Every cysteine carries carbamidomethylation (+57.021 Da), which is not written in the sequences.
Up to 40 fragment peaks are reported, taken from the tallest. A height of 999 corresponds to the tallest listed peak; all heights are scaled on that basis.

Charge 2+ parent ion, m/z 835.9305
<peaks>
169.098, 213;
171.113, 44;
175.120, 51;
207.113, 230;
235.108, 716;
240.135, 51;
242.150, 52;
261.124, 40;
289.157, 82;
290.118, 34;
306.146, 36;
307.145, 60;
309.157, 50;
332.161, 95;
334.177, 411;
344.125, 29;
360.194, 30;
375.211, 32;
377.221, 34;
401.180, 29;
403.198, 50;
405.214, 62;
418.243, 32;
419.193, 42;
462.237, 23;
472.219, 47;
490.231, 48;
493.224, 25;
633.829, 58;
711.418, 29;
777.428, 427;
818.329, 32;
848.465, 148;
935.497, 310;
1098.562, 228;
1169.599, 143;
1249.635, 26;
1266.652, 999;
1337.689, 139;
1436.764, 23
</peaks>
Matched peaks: AP internal (169.098); AV internal (171.113); y1 (175.120); a2 (207.113); b2 (235.108); APA internal (240.135); AVA internal (242.150); PY internal (261.124); PAY internal (332.161); b3 (334.177); PYV internal (360.194); a4 (377.221); APAY internal (403.198); b4 (405.214); y4 (418.243); PAYS internal (419.193); PAYSA internal (490.231); y12++ (633.829); y7 (777.428); y8 (848.465); y9 (935.497); y10 (1098.562); y11 (1169.599); y12-NH3 (1249.635); y12 (1266.652); y13 (1337.689); y14 (1436.764)
Interpretation: YAVAPAYSAPYVTAAR (prob. 99%)
Chemical formula: C78H115N19O22; Monoisotopic mass: 1669.8464 Da; Protein: Putative cuticle protein (BmorCPR68, C0H6R0); Position in protein: 157-172; Species: Bombyx mori; Stretches of unproven order: Y1-A2, P10-V12, T13-A15

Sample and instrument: Species of origin: Bombyx mori. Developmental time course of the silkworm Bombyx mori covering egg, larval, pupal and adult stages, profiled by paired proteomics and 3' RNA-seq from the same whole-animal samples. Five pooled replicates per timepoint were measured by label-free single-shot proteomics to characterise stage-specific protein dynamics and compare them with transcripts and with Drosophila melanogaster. Conditions of this sample: material: whole animal; time: pupa, day 3 post-pupation; stage: pupa. The proteins underwent trypsin digestion. Tandem mass spectra were obtained on Orbitrap Exploris 480 by means of HCD fragmentation.